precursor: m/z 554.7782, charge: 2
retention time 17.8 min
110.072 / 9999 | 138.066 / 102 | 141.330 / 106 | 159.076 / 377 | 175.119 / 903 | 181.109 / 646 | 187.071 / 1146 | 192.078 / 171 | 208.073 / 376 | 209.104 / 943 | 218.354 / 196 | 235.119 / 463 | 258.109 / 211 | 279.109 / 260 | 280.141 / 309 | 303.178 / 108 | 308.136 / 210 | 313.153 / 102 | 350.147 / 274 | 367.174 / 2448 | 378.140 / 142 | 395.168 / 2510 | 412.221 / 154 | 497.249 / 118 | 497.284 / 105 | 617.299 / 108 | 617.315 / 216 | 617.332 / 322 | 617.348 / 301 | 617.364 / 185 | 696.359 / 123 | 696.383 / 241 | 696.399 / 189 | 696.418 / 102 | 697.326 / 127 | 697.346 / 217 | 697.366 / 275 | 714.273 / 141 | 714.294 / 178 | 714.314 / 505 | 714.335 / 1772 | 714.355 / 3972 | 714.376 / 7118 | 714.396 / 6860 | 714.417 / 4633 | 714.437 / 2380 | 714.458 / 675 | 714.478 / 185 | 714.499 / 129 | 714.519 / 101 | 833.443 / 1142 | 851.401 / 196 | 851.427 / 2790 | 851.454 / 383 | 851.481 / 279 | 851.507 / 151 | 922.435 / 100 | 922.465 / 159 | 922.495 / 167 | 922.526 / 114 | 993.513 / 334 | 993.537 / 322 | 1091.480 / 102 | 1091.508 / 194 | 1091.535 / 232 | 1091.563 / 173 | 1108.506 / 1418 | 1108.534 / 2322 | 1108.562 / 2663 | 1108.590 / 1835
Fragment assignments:
  110.072 immonium H
  159.076 a2
  175.119 y1
  187.071 b2
  258.109 b3
  280.141 int. AAH
  303.178 y2
  313.153 int. PTN
  367.174 a4
  395.168 b4
  412.221 int. PTNV
  617.332 y5
  696.383 y6-H2O
  697.366 y6-NH3
  714.396 y6
  833.443 y7-H2O
  851.454 y7
  922.495 y8
  993.513 y9
Candidate: DAAHPTNVQR, high
Modified residues: none; Elemental formula: C45H73N17O16; Error: -0.2 ppm; Bond coverage: 7 of 9; Protein match: Catenin beta-1 (CTNNB1, P35222); Location: 115-124; Observed mass: 1107.542 Da; Stretches of unproven order: T6-V8

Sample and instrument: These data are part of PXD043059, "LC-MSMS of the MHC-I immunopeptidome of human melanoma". organism=Homo sapiens. Conditions of this sample: extract: MHC class I immunoprecipitated peptides. No protease step here; the peptides were measured undigested. Instrument used: orbitrap.